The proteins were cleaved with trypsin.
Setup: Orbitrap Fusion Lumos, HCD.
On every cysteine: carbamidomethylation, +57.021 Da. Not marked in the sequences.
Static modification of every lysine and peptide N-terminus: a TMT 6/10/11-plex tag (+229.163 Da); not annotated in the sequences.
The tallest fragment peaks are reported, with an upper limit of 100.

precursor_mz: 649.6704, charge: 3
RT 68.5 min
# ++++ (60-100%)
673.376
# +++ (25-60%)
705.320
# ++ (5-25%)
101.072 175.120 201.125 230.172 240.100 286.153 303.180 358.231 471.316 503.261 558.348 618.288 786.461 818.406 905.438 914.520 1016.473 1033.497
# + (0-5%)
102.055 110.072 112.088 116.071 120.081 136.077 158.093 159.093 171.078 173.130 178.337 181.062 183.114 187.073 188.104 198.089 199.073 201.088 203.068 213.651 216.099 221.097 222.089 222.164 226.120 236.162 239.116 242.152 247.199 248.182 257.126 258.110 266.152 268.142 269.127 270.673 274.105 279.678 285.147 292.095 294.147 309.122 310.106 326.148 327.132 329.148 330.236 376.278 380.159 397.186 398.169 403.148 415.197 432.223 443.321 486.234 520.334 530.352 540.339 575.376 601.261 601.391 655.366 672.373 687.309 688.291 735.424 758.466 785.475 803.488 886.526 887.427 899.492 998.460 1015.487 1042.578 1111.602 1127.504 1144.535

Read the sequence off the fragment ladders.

Precursor record: m/z 649.6704 | charge 3+ | neutral mass 1945.989 Da.

With water plus a proton (19.018) as the starting point, the y ladder from the C-terminus reads:
y1 175.120: +156.102 = R
y2 303.180: +128.060 = Q
y3 432.223: +129.043 = E
y4 503.261: +71.038 = A
y5 618.288: +115.027 = D
y6 705.320: +87.032 = S
y7 818.406: +113.086 = L/I
y8 905.438: +87.032 = S
y9 1033.497: +128.059 = Q
Gap between the last y ion and the whole peptide (MH+): 913.50 = residues left unassigned

Starting from a proton (1.007), the b series reads from the N-terminus:
b1 358.231: +357.224 = Q with the terminal +229.16
b2 471.316: +113.085 = L/I
b3 558.348: +87.032 = S
b4 673.376: +115.028 = a gap consistent with D
b5 786.461: +113.085 = L/I
b6 914.520: +128.059 = Q
b7 1042.578: +128.058 = Q

From these steps alone: QLS(115.028 Da)LQQSLSDAEQR. Read L as L or I.

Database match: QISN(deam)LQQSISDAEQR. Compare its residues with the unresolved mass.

- N(deam): calculated 115.027, observed 115.028
Whole peptide: calculated 1945.991 Da, measured 1945.989.

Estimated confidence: confident
Annotated peaks:
175.120 y1+
303.180 y2+
432.223 y3+
503.261 y4+
618.288 y5+
705.320 y6+
818.406 y7+
905.438 y8+
1033.497 y9+
358.231 b1+
471.316 b2+
558.348 b3+
673.376 b4+
786.461 b5+
914.520 b6+
1042.578 b7+
158.093 y1-NH3+
286.153 y2-NH3+
415.197 y3-NH3+
486.234 y4-NH3+
601.261 y5-NH3+
687.309 y6-H2O+
688.291 y6-NH3+
887.427 y8-H2O+
1015.487 y9-H2O+
1016.473 y9-NH3+
1144.535 y10-NH3+
540.339 b3-H2O+
655.366 b4-H2O+
1111.602 b8-H2O+
330.236 a1+
443.321 a2+
530.352 a3+
758.466 a5+
886.526 a6+
173.130 int. IS-CO
183.114 int. IS-H2O
187.073 int. DA
188.104 int. QS-CO
198.089 int. QS-H2O
201.088 int. AE
201.125 int. IS
203.068 int. SN(deam)
216.099 int. QS
240.100 int. EQ-H2O
242.152 int. LQ
257.126 int. QQ
258.110 int. EQ
274.105 int. SDA
329.148 int. AEQ
403.148 int. SDAE
101.072 imm(Q)
102.055 imm(E)
112.088 imm(R-NH3)
230.172 cleaved tag